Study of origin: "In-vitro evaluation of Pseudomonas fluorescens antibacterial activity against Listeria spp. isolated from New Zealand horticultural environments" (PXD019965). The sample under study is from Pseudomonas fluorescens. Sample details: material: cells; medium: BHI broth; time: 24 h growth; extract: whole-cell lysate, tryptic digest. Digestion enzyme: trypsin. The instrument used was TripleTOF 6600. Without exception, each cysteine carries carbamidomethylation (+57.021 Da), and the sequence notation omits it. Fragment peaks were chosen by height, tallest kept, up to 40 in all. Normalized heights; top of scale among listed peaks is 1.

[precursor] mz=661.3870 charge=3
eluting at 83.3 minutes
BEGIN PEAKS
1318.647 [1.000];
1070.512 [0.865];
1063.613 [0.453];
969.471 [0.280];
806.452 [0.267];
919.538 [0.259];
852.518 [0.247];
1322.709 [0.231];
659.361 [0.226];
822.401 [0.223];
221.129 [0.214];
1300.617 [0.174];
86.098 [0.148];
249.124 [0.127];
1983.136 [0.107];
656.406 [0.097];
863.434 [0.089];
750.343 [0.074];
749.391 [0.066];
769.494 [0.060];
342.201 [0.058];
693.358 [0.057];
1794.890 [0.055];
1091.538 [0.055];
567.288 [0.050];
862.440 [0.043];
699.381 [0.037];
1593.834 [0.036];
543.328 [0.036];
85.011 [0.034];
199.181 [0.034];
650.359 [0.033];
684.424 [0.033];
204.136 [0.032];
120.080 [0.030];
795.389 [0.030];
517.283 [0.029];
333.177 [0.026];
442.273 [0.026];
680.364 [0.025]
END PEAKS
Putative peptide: AHVLTQVGLPNPAVLEVPK 0.90
Chemical formula: C91H152N24O25
Theoretical neutral mass: 1981.1360 Da
Error: +1.6 ppm
Explained intensity: 25%
From protein: Protein-export membrane protein SecG (C7A10_12355, A0A1Q5WSE6)
Observed mass: 1981.139 Da
Order not fixed by the main ion series: A1-Q6, V7-G8, P10-N11, P12-A13, V14-K19
Matched peaks:
BEGIN PEAKS
1318.647 [1.000] unassigned;
1070.512 [0.865] unassigned;
1063.613 [0.453] y10;
969.471 [0.280] unassigned;
806.452 [0.267] b8;
919.538 [0.259] b9;
852.518 [0.247] y8;
1322.709 [0.231] unassigned;
659.361 [0.226] unassigned;
822.401 [0.223] unassigned;
221.129 [0.214] unassigned;
1300.617 [0.174] unassigned;
86.098 [0.148] imm L/I;
249.124 [0.127] unassigned;
1983.136 [0.107] unassigned;
656.406 [0.097] unassigned;
863.434 [0.089] unassigned;
750.343 [0.074] unassigned;
749.391 [0.066] unassigned;
769.494 [0.060] unassigned;
342.201 [0.058] int(VLE);
693.358 [0.057] unassigned;
1794.890 [0.055] unassigned;
1091.538 [0.055] unassigned;
567.288 [0.050] unassigned;
862.440 [0.043] unassigned;
699.381 [0.037] unassigned;
1593.834 [0.036] unassigned;
543.328 [0.036] unassigned;
85.011 [0.034] unassigned;
199.181 [0.034] unassigned;
650.359 [0.033] b6;
684.424 [0.033] y6;
204.136 [0.032] unassigned;
120.080 [0.030] unassigned;
795.389 [0.030] unassigned;
517.283 [0.029] unassigned;
333.177 [0.026] unassigned;
442.273 [0.026] unassigned;
680.364 [0.025] unassigned
END PEAKS
Likely co-fragmented peptide: FDYQLLTPGLR, charge 2, m/z 661.86; its peaks: 442.27 [y4], 543.33 [y5], 656.41 [y6], 769.49 [y7]